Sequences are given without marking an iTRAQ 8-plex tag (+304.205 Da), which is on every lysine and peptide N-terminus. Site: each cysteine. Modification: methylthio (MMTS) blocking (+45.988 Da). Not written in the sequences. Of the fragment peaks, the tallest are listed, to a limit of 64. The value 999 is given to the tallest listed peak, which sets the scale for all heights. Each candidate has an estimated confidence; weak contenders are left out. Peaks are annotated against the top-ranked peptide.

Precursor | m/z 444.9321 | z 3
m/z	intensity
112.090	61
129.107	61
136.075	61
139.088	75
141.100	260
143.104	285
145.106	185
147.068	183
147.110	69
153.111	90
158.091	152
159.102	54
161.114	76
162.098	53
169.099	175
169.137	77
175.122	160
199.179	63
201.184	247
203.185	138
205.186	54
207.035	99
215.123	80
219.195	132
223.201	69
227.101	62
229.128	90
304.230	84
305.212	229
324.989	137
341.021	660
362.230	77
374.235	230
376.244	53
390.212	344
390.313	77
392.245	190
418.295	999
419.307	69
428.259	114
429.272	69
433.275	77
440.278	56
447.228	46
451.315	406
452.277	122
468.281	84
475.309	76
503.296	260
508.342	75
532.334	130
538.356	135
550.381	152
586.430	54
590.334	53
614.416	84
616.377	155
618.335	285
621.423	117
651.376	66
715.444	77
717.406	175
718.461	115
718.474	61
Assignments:
- y1, 175.122
- y4, 390.212
- y5, 503.296
- y6, 616.377
- y7, 715.444
- b1, 392.245
- b3, 618.335
- b4, 717.406
- y1-17, 158.091
- y2-17, 229.128
- a3, 590.334
- intact tag, 305.212
Best candidate: SPEVLLGSAR (almost certain, 99%)
Modifications: only the fixed ones; Chemical formula: C51[13C]7H101N16[15N]O18; Precursor error: +2.2 ppm; Bonds covered: 6 of 9; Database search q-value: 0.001; Source protein: Cyclin-dependent kinase 1 (CDK1, P06493); Species: Homo sapiens; Observed mass: 1331.774 Da

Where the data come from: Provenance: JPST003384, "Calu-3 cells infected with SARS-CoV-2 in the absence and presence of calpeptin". Source species: Homo sapiens. Recorded for this sample: strain: Calu-3; material: cells. Digestion: trypsin. Data acquired on TripleTOF 5600.